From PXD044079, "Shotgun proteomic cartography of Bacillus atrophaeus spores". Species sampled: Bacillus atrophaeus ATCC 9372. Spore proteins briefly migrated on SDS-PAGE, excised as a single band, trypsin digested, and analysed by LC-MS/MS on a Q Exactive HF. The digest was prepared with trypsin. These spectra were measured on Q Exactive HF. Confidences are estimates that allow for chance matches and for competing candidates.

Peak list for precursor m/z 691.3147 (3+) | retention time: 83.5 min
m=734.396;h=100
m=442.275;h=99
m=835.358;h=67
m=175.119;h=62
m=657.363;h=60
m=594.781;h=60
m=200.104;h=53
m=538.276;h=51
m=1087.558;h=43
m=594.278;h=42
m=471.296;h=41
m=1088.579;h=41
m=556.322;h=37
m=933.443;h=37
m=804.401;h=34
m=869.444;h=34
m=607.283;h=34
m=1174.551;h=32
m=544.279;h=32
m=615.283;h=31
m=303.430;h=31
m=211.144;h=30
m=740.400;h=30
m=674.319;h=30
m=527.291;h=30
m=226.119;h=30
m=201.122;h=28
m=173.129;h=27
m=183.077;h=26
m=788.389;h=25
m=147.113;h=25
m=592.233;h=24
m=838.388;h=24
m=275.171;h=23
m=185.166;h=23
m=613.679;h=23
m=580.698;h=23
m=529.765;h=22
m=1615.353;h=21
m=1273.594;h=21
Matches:
1. AQASMMTM[+15.9949]ASLEM[+15.9949]TNPAVR, 0.35
2. AQASMM[+15.9949]TMASLEM[+15.9949]TNPAVR, 0.25
3. AQASM[+15.9949]MTMASLEM[+15.9949]TNPAVR, 0.25
Localization is not certain.
Protein: Spore coat protein (BATR1942_02180, A0ABM5LUP9) | Residues: 107-125 | Taxon: Bacillus atrophaeus | Precursor neutral mass: 2070.922 Da
Peaks accounted for under the best match:
* 175.119 = y1
* 183.077 = b2-17
* 200.104 = b2
* 442.275 = y4
* 556.322 = y5
* 594.278 = y11-17^2
* 594.781 = y11-17^2 13C
* 657.363 = y6
* 740.400 = y7-64
* 804.401 = y7
* 869.444 = y8-64
* 933.443 = y8